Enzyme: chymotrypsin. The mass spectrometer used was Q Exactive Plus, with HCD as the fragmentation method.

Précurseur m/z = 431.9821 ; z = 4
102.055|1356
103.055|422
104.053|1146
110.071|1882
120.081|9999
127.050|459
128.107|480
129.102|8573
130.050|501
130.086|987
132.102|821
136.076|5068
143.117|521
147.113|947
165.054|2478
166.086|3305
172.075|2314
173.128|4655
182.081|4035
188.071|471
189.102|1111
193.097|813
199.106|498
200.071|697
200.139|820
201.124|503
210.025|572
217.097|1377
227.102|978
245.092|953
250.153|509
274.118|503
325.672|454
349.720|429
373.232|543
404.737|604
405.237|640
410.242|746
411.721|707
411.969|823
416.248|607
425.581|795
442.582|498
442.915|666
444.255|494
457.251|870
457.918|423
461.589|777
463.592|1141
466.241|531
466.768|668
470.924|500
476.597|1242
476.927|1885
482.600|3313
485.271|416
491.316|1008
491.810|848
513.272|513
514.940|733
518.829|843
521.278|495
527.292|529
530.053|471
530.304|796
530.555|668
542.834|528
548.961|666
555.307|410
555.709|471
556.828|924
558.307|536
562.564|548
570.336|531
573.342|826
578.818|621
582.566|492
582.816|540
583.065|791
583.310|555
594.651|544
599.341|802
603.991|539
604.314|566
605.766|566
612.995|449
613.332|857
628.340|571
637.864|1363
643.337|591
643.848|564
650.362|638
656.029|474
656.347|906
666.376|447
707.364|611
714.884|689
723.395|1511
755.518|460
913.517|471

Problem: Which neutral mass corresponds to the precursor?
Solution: A neutral mass of 1723.899 Da follows from (m/z − 1.00728) × 4.

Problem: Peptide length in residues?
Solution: It contains 15 residues.

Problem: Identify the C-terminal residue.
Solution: Phenylalanine, symbol F.

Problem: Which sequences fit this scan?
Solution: DGRKIKVKGYENGNF (secure)

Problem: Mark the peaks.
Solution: 120.081 imm. F, 136.076 imm. Y, 482.600 b13^3+, 166.086 y1, 723.395 b13^2+, 637.864 b11^2+, 102.055 imm. E, 463.592 b12^3+, 457.251 b4, 491.810 b9^2+, 573.342 b10^2+, 425.581 b11^3+, 714.884 b13-NH3^2+, 570.336 b5, 349.720 b6^2+

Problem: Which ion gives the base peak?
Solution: m/z 120.081 is identified as imm. F, representing the immonium ion of phenylalanine.

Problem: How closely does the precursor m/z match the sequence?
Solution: Using the theoretical m/z of 431.9824, one obtains an error of -0.7 ppm.

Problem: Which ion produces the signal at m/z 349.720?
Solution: The ion b6^2+ accounts for m/z 349.720: the first 6 residues (DGRKIK), charge 2+.